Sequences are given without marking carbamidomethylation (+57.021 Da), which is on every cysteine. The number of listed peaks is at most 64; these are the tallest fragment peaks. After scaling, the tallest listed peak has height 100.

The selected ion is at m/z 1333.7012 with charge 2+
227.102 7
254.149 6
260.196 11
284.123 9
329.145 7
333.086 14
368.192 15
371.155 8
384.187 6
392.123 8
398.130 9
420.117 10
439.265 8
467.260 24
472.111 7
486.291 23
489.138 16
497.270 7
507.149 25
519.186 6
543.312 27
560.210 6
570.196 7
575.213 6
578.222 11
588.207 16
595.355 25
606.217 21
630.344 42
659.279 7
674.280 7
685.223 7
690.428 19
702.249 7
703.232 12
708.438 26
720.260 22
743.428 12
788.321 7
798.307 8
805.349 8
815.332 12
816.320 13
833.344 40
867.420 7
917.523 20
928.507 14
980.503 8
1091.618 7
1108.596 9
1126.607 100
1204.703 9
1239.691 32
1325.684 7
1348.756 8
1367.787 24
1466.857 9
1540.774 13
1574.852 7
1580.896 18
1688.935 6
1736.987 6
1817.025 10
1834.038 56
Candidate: SSGCDVNLPGVNVKLPTGQISGPEIK
Probability: 99%
Competing matches: none found
Modified residues: only the fixed ones; Elemental formula: C114H192N32O39S; Monoisotopic mass: 2665.3745 Da; Matched intensity: 80%; Backbone bonds with an ion: 17 of 25; Protein: Neuroblast differentiation-associated protein AHNAK (AHNAK, Q09666); Organism: Homo sapiens; Precursor neutral mass: 2665.388 Da; Order not shown by the fragments: S1-C4, G10-V11, P16-T17, G18-Q19, P23-E24, I25-K26
Peak identities: 260.196 (y2 +IK), 486.291 (y4 +PE), 543.312 (y5 +G), 630.344 (y6 +S), 743.428 (y7 +I), 928.507 (y9 +GQ), 1126.607 (y11 +PT), 1239.691 (y12 +L), 1367.787 (y13 +K), 1466.857 (y14 +V), 1580.896 (y15 +N), 1736.987 (y17 +GV), 1834.038 (y18 +P), 917.523 (y18^2), 392.123 (b4), 507.149 (b5 +D), 606.217 (b6 +V), 720.260 (b7 +N), 833.344 (b8 +L), 1540.774 (b15), 1108.596 (y11-H2O), 1817.025 (y18-NH3), 489.138 (b5-H2O), 588.207 (b6-H2O), 702.249 (b7-H2O), 703.232 (b7-NH3), 815.332 (b8-H2O), 816.320 (b8-NH3), 578.222 (a6), 805.349 (a8), 227.102 (int. PE), 254.149 (int. PGV), 284.123 (int. GPE), 329.145 (int. DVN), 333.086 (int. GCD), 368.192 (int. PGVN), 371.155 (int. SGPE), 384.187 (int. PTGQ), 420.117 (int. SGCD), 467.260 (int. PGVNV), 497.270 (int. PTGQI), 595.355 (int. PGVNVK)

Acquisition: Sample source (organism): Homo sapiens. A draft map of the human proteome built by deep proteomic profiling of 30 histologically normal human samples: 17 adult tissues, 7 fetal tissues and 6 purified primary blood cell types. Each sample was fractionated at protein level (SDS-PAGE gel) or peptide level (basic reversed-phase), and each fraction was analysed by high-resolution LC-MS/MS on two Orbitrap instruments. Experimental condition: clinical group: histologically normal; time: fetal; material: testis; extract: basic reversed-phase peptide fractionation; method: basic reversed-phase fractionation, LTQ Orbitrap Elite; fraction: 25. The protein sample was treated with trypsin for digestion. For these spectra the fragmentation method was HCD.